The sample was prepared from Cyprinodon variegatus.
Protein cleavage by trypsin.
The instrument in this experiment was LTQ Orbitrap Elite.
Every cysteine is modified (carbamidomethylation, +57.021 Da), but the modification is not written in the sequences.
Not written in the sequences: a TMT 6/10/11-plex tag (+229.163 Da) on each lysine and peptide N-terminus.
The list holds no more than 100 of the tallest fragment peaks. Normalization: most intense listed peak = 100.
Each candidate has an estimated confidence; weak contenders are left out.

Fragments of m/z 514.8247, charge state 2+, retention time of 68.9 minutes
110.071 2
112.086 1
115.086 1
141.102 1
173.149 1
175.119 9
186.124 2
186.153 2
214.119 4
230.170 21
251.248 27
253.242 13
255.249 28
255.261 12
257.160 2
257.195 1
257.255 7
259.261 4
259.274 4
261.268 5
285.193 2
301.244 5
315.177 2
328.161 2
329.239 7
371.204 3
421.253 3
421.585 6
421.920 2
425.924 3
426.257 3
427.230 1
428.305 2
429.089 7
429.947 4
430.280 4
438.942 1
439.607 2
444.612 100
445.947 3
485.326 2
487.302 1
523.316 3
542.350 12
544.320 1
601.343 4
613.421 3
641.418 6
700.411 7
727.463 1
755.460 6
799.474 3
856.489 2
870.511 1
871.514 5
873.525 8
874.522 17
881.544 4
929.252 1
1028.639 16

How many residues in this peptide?
A total of 8 residues.

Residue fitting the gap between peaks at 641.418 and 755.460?
The residue matching the gap of 114.042 is asparagine (N), residue mass 114.043.

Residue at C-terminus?
It is arginine (R).

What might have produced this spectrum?
VVGGVNVR 99%

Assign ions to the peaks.
cleaved tag (230.17) | precursor+ (1028.64) | b4+ (542.35) | y1+ (175.12) | y7+ (700.41) | b1+ (329.24) | b5+ (641.42) | b6+ (755.46) | a1+ (301.24) | y6+ (601.34) | a5+ (613.42) | y3-NH3+ (371.20) | b2+ (428.31) | b3+ (485.33) | y2-NH3+ (257.16) | imm. R-NH3 (112.09) | y4+ (487.30) | a6+ (727.46) | y5+ (544.32)

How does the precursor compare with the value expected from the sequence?
Against the calculated m/z of 514.8243, the error is +0.7 ppm.

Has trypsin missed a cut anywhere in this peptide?
Missed cleavages: none.

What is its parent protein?
pancreatic elastase II (A0A3Q2DT34), residues 28 to 35; the same sequence is also encoded elsewhere (other genes: 1).